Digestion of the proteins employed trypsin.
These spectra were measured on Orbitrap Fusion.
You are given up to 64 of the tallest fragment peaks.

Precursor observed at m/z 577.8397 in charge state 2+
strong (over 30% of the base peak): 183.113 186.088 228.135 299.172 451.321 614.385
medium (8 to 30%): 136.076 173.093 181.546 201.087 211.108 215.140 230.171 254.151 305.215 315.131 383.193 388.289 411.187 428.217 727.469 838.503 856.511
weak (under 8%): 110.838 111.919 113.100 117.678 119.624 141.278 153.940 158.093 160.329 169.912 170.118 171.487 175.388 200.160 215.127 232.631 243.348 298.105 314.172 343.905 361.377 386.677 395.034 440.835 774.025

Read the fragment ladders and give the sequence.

Neutral precursor mass: 1153.665 Da, from m/z 577.8397 at charge 2+.

y ions in order from the C-terminus, measured from water plus a proton (19.018):
y1 451.321: +432.303 = K(+304.21)
y2 614.385: +163.064 = Y
y3 727.469: +113.084 = L/I
y4 856.511: +129.042 = E
Final y -> MH+: 298.16 = a gap that this step does not resolve

Reading the b ions from the N-terminus, with a proton (1.007) as the start:
b2 228.135: +227.128 = perhaps A + R, or L/I + N, or Q + V (order unknown)
b3 299.172: +71.037 = A
b4 428.217: +129.045 = E
From the end of the b ladder to the whole peptide (MH+, less water): 708.44 = a gap that this step does not resolve

Partial sequence: <gap 227.128>AELYK[TMTpro]. Each L may be isoleucine.

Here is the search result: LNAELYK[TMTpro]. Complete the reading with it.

The gap of 227.128 is LN, calculated 227.127.
The whole peptide comes to 1153.667 Da, against 1153.665 measured.

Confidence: 98%
Fragment ions:
| m/z | ion |
|---|---|
| 136.076 | imm Y |
| 158.093 | internal NA-CO |
| 173.093 | internal AE-CO |
| 186.088 | internal NA |
| 201.087 | internal AE |
| 211.108 | b2-NH3 |
| 228.135 | b2 |
| 299.172 | b3 |
| 305.215 | cleaved tag |
| 314.172 | internal AEL |
| 315.131 | internal NAE |
| 411.187 | b4-NH3 |
| 428.217 | b4 |
| 451.321 | y1 |
| 614.385 | y2 |
| 727.469 | y3 |
| 838.503 | y4-H2O |
| 856.511 | y4 |